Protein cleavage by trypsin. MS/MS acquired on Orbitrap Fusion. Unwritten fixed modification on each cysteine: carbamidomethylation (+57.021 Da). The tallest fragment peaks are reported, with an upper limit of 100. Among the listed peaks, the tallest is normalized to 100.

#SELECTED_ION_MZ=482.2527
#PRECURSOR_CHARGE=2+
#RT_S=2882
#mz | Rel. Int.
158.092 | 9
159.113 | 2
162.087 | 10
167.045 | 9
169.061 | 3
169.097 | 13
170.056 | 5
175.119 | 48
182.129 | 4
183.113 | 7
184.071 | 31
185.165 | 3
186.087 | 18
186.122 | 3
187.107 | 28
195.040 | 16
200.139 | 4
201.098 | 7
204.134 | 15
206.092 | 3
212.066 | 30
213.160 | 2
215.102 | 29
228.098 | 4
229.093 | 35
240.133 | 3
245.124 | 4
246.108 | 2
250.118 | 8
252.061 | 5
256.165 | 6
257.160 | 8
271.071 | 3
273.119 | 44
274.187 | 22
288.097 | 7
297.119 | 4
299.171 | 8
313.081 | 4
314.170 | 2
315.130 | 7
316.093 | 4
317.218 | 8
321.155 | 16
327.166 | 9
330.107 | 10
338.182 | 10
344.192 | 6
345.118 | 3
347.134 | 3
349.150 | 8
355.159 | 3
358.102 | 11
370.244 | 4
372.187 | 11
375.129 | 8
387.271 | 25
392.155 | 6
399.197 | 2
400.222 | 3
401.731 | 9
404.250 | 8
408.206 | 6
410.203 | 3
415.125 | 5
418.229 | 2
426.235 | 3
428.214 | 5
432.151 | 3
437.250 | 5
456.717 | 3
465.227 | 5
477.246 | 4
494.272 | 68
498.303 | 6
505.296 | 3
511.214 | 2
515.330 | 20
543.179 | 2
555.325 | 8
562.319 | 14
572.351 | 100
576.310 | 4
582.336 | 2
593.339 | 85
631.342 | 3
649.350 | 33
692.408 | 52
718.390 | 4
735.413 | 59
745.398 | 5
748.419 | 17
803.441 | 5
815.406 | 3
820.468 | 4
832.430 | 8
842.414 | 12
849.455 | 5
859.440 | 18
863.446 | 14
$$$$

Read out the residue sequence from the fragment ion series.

The 2+ precursor at m/z 482.2527 corresponds to a neutral mass of 962.491 Da.

y fragments, read from the C-terminus, starting with one water and one proton (19.018):
y1 175.119: +156.101 = R
y2 274.187: +99.068 = V
y3 387.271: +113.084 = L/I
y4 515.330: +128.059 = Q
y5 572.351: +57.021 = G
y6 735.413: +163.062 = Y
y7 849.455: +114.042 = N
Gap from the last y ion to MH+: 114.04 = N

b ions: N-terminus first, starting mass one proton (1.007):
b2 229.093: +228.086 = a gap that could be M + P, or N + N
b3 392.155: +163.062 = Y

Match: NNYGQIVR, calculated mass 962.493 Da. Telling L from I takes more than these masses.

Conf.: very high
What each peak is: 158.09 (y1-NH3), 175.12 (y1), 201.10 (a2), 212.07 (b2-NH3), 229.09 (b2), 257.16 (y2-NH3), 274.19 (y2), 299.17 (int(GQI)), 349.15 (int(YGQ)), 370.24 (y3-NH3), 375.13 (b3-NH3), 387.27 (y3), 392.16 (b3), 432.15 (b4-NH3), 498.30 (y4-NH3), 515.33 (y4), 555.33 (y5-NH3), 572.35 (y5), 718.39 (y6-NH3), 735.41 (y6), 832.43 (y7-NH3), 849.46 (y7)
Another precursor seems to contribute: VDVSGTSIGK (2+, m/z 481.76): 204.13 (y2), 215.10 (b2), 314.17 (b3), 317.22 (y3), 404.25 (y4), 505.30 (y5), 562.32 (y6), 649.35 (y7), 748.42 (y8), 863.45 (y9)